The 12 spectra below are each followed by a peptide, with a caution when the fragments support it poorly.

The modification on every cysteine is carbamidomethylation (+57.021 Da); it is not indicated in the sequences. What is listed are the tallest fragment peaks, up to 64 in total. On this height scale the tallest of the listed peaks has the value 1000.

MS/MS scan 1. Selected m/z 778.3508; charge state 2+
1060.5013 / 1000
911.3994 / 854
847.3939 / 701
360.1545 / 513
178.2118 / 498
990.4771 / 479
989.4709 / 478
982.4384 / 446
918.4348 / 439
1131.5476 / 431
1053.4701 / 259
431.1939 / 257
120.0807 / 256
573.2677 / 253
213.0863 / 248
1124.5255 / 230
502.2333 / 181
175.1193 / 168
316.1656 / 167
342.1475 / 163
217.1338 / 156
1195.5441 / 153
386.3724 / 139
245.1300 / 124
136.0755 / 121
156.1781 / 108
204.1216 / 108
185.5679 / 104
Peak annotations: no ion series assigned
What it could be: no peptide assigned

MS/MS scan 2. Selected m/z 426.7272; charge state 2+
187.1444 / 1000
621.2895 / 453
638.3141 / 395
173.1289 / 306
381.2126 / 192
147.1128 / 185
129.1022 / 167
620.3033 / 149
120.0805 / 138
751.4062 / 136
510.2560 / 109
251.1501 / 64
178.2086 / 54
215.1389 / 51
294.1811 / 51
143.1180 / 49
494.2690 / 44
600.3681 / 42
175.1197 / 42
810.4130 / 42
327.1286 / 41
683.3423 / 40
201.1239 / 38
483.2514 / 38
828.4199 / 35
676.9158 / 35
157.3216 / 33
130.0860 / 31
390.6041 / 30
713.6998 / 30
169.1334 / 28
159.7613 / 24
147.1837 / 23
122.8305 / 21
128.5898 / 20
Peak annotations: 147.1128 y1 | 294.1811 y2 | 381.2126 y3 | 510.2560 y4 | 638.3141 y5 | 215.1389 b2 | 129.1022 y1-H2O | 130.0860 y1-NH3 | 620.3033 y5-H2O | 621.2895 y5-NH3 | 187.1444 a2 | 120.0805 immonium F
What it could be:
1. TLQESFK - 98%

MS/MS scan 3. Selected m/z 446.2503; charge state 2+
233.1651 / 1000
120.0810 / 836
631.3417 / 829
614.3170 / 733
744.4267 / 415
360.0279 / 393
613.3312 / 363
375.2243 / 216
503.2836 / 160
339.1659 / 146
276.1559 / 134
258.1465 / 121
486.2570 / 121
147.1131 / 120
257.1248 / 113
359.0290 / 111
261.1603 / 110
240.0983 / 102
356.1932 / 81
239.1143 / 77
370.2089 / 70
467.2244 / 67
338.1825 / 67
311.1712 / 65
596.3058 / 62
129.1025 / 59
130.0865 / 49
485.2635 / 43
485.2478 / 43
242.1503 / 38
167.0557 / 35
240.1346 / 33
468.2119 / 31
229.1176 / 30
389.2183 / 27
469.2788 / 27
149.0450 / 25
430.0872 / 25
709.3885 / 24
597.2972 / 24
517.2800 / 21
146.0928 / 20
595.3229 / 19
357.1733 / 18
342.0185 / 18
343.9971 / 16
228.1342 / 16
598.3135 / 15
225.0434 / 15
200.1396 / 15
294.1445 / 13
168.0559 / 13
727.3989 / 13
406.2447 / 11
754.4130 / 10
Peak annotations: 147.1131 y1 | 276.1559 y2 | 375.2243 y3 | 503.2836 y4 | 631.3417 y5 | 744.4267 y6 | 261.1603 b2 | 389.2183 b3 | 517.2800 b4 | 129.1025 y1-H2O | 130.0865 y1-NH3 | 258.1465 y2-H2O | 486.2570 y4-NH3 | 613.3312 y5-H2O | 614.3170 y5-NH3 | 727.3989 y6-NH3 | 233.1651 a2 | 200.1396 int. QV-CO | 228.1342 int. QV | 229.1176 int. VE | 242.1503 int. IQ | 257.1248 int. QQ | 356.1932 int. QQV | 370.2089 int. IQQ | 469.2788 int. IQQV | 120.0810 immonium F
What it could be:
1. FIQQVEK - 95%

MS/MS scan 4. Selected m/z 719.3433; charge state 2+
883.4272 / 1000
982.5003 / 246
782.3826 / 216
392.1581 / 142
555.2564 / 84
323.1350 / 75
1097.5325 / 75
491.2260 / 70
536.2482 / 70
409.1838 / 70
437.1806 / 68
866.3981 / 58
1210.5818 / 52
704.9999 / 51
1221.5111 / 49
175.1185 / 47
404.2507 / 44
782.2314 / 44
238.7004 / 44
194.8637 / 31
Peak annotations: no ion series assigned
What it could be: unassigned

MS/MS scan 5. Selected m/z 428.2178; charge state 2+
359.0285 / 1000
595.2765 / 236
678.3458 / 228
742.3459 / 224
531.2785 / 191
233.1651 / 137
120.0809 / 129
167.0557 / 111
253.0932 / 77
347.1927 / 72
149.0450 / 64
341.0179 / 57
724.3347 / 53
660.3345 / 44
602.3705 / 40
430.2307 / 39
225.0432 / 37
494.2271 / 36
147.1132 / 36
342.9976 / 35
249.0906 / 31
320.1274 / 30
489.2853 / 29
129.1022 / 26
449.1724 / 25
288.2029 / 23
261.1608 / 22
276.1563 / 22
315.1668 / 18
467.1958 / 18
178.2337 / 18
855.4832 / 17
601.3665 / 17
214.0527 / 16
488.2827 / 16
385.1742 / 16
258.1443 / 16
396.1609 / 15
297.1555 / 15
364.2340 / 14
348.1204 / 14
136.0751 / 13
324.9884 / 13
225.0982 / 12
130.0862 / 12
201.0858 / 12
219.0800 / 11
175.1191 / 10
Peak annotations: 147.1132 y1 | 276.1563 y2 | 347.1927 y3 | 494.2271 y4 | 595.2765 y5 | 742.3459 y6 | 261.1608 b2 | 129.1022 y1-H2O | 130.0862 y1-NH3 | 258.1443 y2-H2O | 430.2307 y4-CH4SO | 531.2785 y5-CH4SO | 678.3458 y6-CH4SO | 724.3347 y6-H2O | 233.1651 a2 | 320.1274 int. TM[Oxidation]A | 348.1204 int. M[Oxidation]AE | 396.1609 int. FTM[Oxidation] | 449.1724 int. TM[Oxidation]AE | 467.1958 int. FTM[Oxidation]A | 120.0809 immonium F
What it could be:
1. IFTM[Oxidation]AEK - 98%

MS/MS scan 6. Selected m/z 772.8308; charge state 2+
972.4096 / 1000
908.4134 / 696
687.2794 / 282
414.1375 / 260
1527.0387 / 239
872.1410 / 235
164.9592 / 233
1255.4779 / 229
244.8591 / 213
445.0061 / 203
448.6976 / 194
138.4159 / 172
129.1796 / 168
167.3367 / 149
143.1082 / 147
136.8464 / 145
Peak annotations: 972.4096 y8
What it could be:
1. GYNHTTQM[Oxidation]SYGNR - 55%

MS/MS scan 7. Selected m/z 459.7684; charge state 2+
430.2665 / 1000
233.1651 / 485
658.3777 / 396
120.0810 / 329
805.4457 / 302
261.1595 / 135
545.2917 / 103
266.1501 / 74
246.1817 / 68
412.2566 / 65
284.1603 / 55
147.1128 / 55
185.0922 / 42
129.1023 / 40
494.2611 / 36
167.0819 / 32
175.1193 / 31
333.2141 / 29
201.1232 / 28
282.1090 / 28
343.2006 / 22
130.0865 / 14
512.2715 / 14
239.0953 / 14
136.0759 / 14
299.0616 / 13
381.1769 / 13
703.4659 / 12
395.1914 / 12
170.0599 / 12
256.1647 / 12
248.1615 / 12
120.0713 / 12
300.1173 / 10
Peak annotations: 147.1128 y1 | 246.1817 y2 | 333.2141 y3 | 430.2665 y4 | 545.2917 y5 | 658.3777 y6 | 805.4457 y7 | 261.1595 b2 | 129.1023 y1-H2O | 130.0865 y1-NH3 | 412.2566 y4-H2O | 233.1651 a2 | 167.0819 int. PS-H2O | 185.0922 int. PS | 266.1501 int. PSV-H2O | 282.1090 int. DPS-H2O | 284.1603 int. PSV | 300.1173 int. DPS | 120.0810 immonium F
What it could be:
1. LFLDPSVK - 99%

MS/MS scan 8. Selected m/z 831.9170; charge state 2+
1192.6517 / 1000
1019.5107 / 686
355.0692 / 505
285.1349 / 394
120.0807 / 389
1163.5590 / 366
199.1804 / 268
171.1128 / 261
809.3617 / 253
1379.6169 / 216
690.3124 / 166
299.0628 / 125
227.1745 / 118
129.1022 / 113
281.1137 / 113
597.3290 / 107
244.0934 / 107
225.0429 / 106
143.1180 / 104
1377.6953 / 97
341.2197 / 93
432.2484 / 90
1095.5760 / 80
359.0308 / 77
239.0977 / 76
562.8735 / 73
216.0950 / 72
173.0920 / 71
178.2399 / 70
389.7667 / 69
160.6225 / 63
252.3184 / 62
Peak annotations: no ion series assigned
What it could be: none found

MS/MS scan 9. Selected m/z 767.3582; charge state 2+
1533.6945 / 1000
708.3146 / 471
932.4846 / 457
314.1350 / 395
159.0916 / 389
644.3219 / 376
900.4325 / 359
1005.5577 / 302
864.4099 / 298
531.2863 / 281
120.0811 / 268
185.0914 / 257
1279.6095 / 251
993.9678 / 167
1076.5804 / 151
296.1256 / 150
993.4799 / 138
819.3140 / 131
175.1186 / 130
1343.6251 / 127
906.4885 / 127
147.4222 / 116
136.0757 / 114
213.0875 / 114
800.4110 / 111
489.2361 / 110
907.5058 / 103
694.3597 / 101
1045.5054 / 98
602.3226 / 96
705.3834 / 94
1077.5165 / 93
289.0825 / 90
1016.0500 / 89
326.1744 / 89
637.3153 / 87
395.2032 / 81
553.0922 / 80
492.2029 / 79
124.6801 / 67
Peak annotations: no ion series assigned
What it could be: not identified

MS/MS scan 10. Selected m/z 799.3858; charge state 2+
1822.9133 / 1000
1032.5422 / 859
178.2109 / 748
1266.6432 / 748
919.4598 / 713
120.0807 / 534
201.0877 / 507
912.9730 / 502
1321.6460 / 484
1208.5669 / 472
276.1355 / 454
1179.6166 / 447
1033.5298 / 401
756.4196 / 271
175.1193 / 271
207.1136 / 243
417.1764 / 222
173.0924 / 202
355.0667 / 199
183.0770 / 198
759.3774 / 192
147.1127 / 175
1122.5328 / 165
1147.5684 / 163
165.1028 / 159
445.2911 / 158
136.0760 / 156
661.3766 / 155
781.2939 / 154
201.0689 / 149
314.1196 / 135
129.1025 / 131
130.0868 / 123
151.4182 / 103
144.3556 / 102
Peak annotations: 147.1127 y1 | 661.3766 y5 | 919.4598 y7 | 1032.5422 y8 | 1179.6166 y9 | 1266.6432 y10 | 201.0877 b2 | 129.1025 y1-H2O | 130.0868 y1-NH3 | 183.0770 b2-H2O | 314.1196 b3-H2O | 173.0924 a2 | 120.0807 immonium F
What it could be:
1. EAMSFLEECQLIK - 99%

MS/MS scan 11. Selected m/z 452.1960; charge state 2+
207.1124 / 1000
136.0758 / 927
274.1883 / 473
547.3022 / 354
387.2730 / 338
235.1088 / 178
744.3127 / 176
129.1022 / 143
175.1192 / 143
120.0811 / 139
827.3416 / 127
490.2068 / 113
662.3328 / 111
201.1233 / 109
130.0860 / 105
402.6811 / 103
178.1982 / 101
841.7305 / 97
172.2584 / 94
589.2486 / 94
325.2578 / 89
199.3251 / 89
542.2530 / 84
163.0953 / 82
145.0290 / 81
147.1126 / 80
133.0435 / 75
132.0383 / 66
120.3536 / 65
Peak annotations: no ion series assigned
What it could be: unidentified

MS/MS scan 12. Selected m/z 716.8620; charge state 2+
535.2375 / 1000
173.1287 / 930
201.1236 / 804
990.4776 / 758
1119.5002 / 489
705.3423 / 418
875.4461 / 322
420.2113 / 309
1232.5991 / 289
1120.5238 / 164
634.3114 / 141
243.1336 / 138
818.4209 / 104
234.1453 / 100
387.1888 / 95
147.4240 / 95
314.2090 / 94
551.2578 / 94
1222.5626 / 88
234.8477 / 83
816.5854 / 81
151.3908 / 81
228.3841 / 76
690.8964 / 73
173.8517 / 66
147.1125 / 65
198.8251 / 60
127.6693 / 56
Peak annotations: no ion series assigned
What it could be: no peptide assigned

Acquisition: Organisms in this study: Spodoptera frugiperda and Trichoplusia ni. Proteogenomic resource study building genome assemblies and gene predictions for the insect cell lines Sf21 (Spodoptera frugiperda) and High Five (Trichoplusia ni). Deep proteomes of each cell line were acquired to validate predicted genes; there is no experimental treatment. Protease used: trypsin. The peak lists were processed by MaxQuant, which moves fragments of known charge to their 1+ m/z.